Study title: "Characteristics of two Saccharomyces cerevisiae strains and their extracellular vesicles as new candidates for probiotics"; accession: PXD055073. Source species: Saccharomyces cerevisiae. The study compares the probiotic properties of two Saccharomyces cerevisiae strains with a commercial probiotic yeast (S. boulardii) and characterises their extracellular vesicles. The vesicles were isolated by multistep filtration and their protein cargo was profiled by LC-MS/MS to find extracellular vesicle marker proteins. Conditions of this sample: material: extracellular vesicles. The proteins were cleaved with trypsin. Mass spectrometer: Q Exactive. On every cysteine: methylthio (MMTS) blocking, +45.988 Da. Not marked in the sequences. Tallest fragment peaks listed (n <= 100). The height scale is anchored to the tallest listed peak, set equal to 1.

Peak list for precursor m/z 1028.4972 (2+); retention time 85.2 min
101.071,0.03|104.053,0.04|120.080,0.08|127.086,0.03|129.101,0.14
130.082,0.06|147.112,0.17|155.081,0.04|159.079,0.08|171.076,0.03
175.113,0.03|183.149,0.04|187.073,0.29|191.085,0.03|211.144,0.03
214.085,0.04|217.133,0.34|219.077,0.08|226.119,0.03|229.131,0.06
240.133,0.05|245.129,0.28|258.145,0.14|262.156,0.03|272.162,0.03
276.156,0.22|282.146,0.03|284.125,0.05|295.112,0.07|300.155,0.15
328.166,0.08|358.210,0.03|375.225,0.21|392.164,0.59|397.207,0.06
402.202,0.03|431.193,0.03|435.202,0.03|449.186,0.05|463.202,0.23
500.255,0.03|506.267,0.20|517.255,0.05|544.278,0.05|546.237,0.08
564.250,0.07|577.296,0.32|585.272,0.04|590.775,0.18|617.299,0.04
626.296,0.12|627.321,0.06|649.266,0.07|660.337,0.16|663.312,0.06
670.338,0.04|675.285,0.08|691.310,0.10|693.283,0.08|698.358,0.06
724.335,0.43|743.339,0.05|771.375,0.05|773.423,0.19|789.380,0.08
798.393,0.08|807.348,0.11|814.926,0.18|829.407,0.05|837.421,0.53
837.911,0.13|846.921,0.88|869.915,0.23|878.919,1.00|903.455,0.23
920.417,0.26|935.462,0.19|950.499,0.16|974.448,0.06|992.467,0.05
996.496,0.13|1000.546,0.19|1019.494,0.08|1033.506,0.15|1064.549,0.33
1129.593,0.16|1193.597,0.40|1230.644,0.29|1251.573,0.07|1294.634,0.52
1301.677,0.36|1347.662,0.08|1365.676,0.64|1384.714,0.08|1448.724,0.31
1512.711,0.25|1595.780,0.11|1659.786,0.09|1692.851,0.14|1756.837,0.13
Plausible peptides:
1) GELPFM(ox)ATENIIM(ox)AMVEK, probability 0.99
Monoisotopic mass: 2054.9727 Da
Precursor error: +3.5 ppm
Matched intensity: 76%
From protein: Adenylosuccinate lyase (ADE13, Q05911)
Position in protein: 372-389
Measured neutral mass: 2054.980 Da
Marked peaks:
| m/z | ion |
|---|---|
| 104.053 | imm(M) |
| 120.080 | imm(F) |
| 129.101 | y1-18 |
| 147.112 | y1 |
| 159.079 | a2 |
| 183.149 | int. LP-28 |
| 187.073 | b2 |
| 211.144 | int. LP |
| 217.133 | int. PF-28 |
| 245.129 | int. PF |
| 258.145 | y2-18 |
| 272.162 | a3 |
| 276.156 | y2 |
| 282.146 | b3-18 |
| 295.112 | int. FM(ox) |
| 300.155 | b3 |
| 358.210 | int. LPF |
| 375.225 | y3 |
| 392.164 | int. PFM(ox) |
| 397.207 | b4 |
| 431.193 | int. AMVE |
| 449.186 | int. M(ox)AMV |
| 463.202 | int. PFM(ox)A |
| 506.267 | y4 |
| 544.278 | b5 |
| 564.250 | int. PFM(ox)AT |
| 577.296 | y5 |
| 660.337 | y6-64 |
| 663.312 | a6 |
| 691.310 | b6 |
| 724.335 | y6 |
| 773.423 | y7-64 |
| 837.421 | y7 |
| 846.921 | y15-64^2 |
| 869.915 | y15-18^2 |
| 878.919 | y15^2 |
| 935.462 | y16^2 |
| 950.499 | y8 |
| 996.496 | precursor-64^2 |
| 1000.546 | y9-64 |
| 1019.494 | precursor-18^2 |
| 1064.549 | y9 |
| 1129.593 | y10-64 |
| 1193.597 | y10 |
| 1230.644 | y11-64 |
| 1294.634 | y11 |
| 1301.677 | y12-64 |
| 1347.662 | y12-18 |
| 1365.676 | y12 |
| 1512.711 | y13 |
| 1595.780 | y14-64 |
| 1659.786 | y14 |
| 1756.837 | y15 |